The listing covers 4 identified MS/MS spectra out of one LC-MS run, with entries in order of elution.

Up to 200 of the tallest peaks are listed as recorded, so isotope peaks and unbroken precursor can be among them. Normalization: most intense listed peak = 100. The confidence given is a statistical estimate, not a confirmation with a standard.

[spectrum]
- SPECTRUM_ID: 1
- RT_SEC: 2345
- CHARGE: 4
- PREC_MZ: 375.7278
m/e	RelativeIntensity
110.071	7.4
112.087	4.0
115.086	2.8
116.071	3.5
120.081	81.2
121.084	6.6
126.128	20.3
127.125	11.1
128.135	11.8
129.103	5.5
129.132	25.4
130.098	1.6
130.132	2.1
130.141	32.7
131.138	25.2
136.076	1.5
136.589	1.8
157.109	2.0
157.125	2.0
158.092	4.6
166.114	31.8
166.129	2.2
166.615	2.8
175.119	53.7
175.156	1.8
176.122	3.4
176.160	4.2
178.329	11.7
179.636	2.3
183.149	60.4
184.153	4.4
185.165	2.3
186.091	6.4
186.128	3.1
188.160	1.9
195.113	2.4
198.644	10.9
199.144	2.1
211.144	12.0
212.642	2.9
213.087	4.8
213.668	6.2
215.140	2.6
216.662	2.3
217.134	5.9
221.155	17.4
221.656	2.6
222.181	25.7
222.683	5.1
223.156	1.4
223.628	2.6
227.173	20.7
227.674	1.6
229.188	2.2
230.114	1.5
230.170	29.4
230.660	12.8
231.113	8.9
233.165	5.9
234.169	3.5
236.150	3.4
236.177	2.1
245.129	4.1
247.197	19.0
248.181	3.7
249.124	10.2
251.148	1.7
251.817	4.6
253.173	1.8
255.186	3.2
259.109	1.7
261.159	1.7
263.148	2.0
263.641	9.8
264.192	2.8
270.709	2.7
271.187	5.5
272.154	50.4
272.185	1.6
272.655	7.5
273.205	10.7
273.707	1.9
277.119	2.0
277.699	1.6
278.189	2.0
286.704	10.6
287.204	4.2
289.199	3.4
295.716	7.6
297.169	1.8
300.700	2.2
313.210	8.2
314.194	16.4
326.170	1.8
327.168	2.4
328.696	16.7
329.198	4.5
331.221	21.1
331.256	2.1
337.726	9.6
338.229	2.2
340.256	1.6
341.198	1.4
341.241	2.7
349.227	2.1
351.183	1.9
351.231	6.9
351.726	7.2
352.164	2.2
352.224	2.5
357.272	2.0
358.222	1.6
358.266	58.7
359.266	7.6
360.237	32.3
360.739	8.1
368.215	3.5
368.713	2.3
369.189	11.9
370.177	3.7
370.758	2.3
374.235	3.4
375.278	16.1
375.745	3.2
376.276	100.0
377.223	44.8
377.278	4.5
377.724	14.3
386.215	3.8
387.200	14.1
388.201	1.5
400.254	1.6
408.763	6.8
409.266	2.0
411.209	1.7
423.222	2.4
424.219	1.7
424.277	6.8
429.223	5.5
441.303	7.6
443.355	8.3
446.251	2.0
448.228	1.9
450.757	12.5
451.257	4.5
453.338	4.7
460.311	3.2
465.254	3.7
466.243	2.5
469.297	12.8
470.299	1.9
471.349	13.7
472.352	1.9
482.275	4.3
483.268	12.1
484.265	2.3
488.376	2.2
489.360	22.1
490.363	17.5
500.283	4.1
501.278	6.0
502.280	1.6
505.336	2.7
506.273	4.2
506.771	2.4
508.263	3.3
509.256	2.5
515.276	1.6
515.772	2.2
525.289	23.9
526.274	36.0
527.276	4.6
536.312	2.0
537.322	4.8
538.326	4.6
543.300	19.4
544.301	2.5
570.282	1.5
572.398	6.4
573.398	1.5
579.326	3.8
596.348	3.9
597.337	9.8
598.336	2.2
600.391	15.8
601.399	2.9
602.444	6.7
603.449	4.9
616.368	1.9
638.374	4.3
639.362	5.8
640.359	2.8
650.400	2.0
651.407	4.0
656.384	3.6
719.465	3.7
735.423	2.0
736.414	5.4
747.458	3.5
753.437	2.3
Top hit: [+229.1629]-KIEFPLPDRR
Probability: 98%
Monoisotopic mass: 1498.8823 Da
Error: -0.1 ppm
Peak annotations:
112.087: immonium R-NH3
120.081: immonium F
121.084: immonium F iso1
126.128: tag reporter
127.125: tag reporter
128.135: tag reporter
129.132: tag reporter
130.132: tag reporter
130.141: tag reporter
131.138: tag reporter
157.109: y1-H2O
158.092: y1-NH3
166.114: y2^2
166.615: y2^2 iso1
175.119: y1
176.122: y1 iso1
179.636: b1^2
183.149: internal-PL-CO
184.153: internal-PL-CO iso1
211.144: internal-PL
213.087: internal-PD
217.134: internal-FP-CO
223.628: y3^2
227.173: b2-H2O^2
227.674: b2-H2O^2 iso1
230.170: tag ion
236.177: b2^2
245.129: internal-FP
249.124: internal-EF-CO
251.817: y6^3
259.109: internal-EF-H2O
263.148: y4-H2O^2
263.641: y4-NH3^2
272.154: y4^2
272.655: y4^2 iso1
277.119: internal-EF
300.700: b3^2
313.210: y2-H2O
314.194: y2-NH3
326.170: internal-LPD
328.696: y5^2
329.198: y5^2 iso1
331.221: y2
358.266: b1
359.266: b1 iso1
368.215: y6-H2O^2
368.713: y6-H2O^2 iso1
369.189: internal-PDR
423.222: internal-PLPD
429.223: y3-NH3
443.355: a2
446.251: y3
450.757: y7^2
451.257: y7^2 iso1
453.338: b2-H2O
471.349: b2
472.352: b2 iso1
482.275: internal-LPDR
506.273: y8-H2O^2
506.771: y8-H2O^2 iso1
515.276: y8^2
525.289: y4-H2O
526.274: y4-NH3
527.276: y4-NH3 iso1
543.300: y4
544.301: y4 iso1
572.398: a3
573.398: a3 iso1
579.326: internal-PLPDR
600.391: b3
601.399: b3 iso1
638.374: y5-H2O
639.362: y5-NH3
656.384: y5
719.465: a4
735.423: y6-H2O
736.414: y6-NH3
747.458: b4
753.437: y6

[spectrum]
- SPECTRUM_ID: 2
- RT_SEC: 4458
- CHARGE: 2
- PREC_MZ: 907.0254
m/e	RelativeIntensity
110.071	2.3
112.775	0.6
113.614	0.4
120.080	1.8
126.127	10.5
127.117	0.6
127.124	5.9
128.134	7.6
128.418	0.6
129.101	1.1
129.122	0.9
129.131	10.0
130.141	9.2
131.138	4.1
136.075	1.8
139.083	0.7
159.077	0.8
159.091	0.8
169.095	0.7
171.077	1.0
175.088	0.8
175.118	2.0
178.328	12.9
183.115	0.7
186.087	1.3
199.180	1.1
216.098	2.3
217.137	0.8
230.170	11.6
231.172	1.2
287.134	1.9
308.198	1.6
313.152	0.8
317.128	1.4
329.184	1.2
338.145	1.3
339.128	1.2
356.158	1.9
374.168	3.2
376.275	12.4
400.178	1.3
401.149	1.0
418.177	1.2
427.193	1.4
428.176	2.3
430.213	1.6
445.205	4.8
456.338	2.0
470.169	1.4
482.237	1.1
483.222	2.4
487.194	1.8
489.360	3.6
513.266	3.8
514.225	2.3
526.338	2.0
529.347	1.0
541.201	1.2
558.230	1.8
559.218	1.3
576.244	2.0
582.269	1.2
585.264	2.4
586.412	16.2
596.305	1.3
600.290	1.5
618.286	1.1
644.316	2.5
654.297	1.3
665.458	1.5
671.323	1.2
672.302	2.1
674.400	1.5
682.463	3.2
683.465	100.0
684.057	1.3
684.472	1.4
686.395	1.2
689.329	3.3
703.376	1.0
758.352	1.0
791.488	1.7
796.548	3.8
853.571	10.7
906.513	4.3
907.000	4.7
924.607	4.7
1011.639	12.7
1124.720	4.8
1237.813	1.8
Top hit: ASTNAMLISAGLPPLK[+229.1629]
Probability: 99%
Monoisotopic mass: 1812.0382 Da
Error: -1.1 ppm
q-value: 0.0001
Peak annotations:
126.127: tag reporter
127.124: tag reporter
128.134: tag reporter
129.131: tag reporter
130.141: tag reporter
131.138: tag reporter
159.077: b2
186.087: internal-NA
216.098: internal-TN
230.170: tag ion
231.172: tag ion iso1
287.134: internal-TNA
308.198: internal-LPP
317.128: internal-NAM
329.184: internal-ISAG
356.158: b4-H2O
374.168: b4
376.275: y1
418.177: internal-TNAM
427.193: b5-H2O
428.176: b5-NH3
430.213: internal-NAML
445.205: b5
489.360: y2
558.230: b6-H2O
559.218: b6-NH3
576.244: b6
586.412: y3
665.458: y4-H2O
671.323: b7-H2O
672.302: b7-NH3
683.465: y4
684.472: y4 iso1
689.329: b7
796.548: y5
853.571: y6
924.607: y7
1011.639: y8
1124.720: y9
1237.813: y10

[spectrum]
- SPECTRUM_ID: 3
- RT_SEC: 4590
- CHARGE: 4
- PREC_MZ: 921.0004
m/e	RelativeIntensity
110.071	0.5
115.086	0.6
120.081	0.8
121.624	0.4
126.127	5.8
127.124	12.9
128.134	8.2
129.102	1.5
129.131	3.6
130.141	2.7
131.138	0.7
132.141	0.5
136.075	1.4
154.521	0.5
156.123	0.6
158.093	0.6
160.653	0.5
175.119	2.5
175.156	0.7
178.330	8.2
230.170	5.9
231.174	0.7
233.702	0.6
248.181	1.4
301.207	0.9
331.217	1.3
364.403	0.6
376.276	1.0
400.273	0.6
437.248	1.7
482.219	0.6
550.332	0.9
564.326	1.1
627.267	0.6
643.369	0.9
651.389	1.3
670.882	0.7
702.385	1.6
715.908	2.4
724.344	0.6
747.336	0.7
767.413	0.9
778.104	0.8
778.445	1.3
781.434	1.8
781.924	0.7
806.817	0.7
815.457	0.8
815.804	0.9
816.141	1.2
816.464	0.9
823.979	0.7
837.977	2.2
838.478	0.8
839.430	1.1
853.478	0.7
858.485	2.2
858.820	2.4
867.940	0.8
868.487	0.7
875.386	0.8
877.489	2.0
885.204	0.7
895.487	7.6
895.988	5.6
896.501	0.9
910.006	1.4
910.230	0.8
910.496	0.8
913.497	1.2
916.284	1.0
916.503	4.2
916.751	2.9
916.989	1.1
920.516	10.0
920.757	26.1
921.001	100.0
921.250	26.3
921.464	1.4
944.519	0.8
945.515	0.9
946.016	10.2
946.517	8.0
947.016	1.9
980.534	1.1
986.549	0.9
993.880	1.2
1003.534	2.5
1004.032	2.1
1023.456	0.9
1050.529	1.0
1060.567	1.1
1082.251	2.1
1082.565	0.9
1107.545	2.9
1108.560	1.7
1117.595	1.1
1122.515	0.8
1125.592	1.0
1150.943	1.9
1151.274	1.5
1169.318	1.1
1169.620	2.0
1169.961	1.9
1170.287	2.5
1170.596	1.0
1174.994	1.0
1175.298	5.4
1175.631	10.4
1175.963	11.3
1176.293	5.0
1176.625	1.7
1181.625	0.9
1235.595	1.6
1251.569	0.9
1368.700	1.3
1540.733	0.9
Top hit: [+229.1629]-TIEELEK[+229.1629]EMLN[+0.9840]GQK[+229.1629]LQGPQTSAEVYR with an M+1 precursor
Probability: 90%
Monoisotopic mass: 3678.9747 Da
Peak annotations:
126.127: tag reporter
127.124: tag reporter
128.134: tag reporter
129.131: tag reporter
130.141: tag reporter
131.138: tag reporter
136.075: immonium Y
158.093: y1-NH3
175.119: y1
230.170: tag ion
231.174: tag ion iso1
331.217: b1
437.248: y3
651.389: b7^2
702.385: b4
715.908: b8^2
778.104: b14^3
778.445: b14^3 iso1
781.434: b9^2
815.457: b5
815.804: b15^3
816.141: b15^3 iso1
816.464: b5 iso1
837.977: b10^2
838.478: b10^2 iso1
853.478: y13^2
858.485: b16^3
858.820: b16^3 iso1
877.489: b17^3
895.487: b11^2
895.988: b11^2 iso1
916.503: precursor-NH3^4
916.751: precursor-NH3^4 iso1
920.757: precursor^4
921.001: precursor^4 iso1
921.250: precursor^4 iso2
944.519: b6
945.515: b6 iso1
946.016: y15^2
946.517: y15^2 iso1
947.016: y15^2 iso2
1003.534: y16^2
1004.032: y16^2 iso1
1050.529: y9
1107.545: y10
1125.592: y18^2
1169.318: b25^3
1235.595: y11

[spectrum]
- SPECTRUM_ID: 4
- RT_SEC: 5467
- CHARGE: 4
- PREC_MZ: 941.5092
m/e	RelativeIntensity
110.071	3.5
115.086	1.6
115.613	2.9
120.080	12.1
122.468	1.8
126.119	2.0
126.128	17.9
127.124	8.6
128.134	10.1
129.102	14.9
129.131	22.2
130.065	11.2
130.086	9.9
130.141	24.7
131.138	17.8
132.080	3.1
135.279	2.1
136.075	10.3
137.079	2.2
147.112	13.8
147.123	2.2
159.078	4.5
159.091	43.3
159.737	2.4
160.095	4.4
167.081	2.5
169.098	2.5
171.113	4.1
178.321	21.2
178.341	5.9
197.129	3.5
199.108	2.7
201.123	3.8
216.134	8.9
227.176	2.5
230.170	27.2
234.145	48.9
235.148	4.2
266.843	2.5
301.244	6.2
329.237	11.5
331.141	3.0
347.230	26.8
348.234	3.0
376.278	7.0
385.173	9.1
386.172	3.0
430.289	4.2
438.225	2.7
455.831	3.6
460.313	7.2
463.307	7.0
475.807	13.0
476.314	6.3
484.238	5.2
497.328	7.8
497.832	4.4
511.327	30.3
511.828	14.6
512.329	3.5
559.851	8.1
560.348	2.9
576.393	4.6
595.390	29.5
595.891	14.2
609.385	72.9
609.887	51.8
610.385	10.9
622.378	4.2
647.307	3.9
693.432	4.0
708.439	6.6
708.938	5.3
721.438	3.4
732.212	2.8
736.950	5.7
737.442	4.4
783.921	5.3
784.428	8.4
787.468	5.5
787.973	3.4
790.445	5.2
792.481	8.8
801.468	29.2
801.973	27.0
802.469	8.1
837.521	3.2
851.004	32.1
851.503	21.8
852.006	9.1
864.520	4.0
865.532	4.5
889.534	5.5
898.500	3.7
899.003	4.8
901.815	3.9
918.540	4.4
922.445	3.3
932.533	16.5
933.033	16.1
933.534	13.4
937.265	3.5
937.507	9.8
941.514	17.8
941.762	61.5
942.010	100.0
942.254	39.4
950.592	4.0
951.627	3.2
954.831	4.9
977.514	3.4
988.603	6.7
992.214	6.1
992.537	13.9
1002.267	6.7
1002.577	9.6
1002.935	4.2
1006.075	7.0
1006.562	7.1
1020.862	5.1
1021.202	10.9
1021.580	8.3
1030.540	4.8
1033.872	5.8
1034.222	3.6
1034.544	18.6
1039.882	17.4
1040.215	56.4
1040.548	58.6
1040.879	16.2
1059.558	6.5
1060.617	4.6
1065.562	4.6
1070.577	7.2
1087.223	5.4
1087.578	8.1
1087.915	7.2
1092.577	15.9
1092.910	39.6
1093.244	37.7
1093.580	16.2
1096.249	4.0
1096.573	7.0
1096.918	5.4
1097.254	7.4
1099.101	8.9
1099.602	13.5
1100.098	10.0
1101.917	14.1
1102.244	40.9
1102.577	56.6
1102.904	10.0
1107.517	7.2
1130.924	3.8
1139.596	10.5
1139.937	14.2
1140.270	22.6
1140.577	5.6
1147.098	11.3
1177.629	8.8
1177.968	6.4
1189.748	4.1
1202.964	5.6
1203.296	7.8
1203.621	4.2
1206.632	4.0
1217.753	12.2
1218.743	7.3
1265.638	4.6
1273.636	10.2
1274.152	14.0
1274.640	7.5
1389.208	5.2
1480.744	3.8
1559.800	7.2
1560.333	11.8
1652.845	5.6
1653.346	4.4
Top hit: VTYK[+229.1629]APVPTGEVYFADSFDRGTLSGWILSK[+229.1629]
Probability: 90%
Monoisotopic mass: 3762.0074 Da
Error: +0.1 ppm
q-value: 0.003
Peak annotations:
120.080: immonium F
126.119: tag reporter
126.128: tag reporter
127.124: tag reporter
128.134: tag reporter
129.131: tag reporter
130.141: tag reporter
131.138: tag reporter
136.075: immonium Y
137.079: immonium Y iso1
159.091: immonium W
160.095: immonium W iso1
201.123: b2
230.170: tag ion
376.278: y1
463.307: y2
576.393: y3
721.438: b4
792.481: b5
889.534: b6
898.500: y14^2
899.003: y14^2 iso1
941.514: precursor^4
941.762: precursor^4 iso1
942.010: precursor^4 iso2
942.254: precursor^4 iso3
988.603: b7
1002.577: y7-NH3
1265.638: b21^2

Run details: The sample was obtained from Homo sapiens. Conditions of this sample: material: cultured cells. Digestion: trypsin. Instrument and fragmentation method: Orbitrap Fusion Lumos, HCD.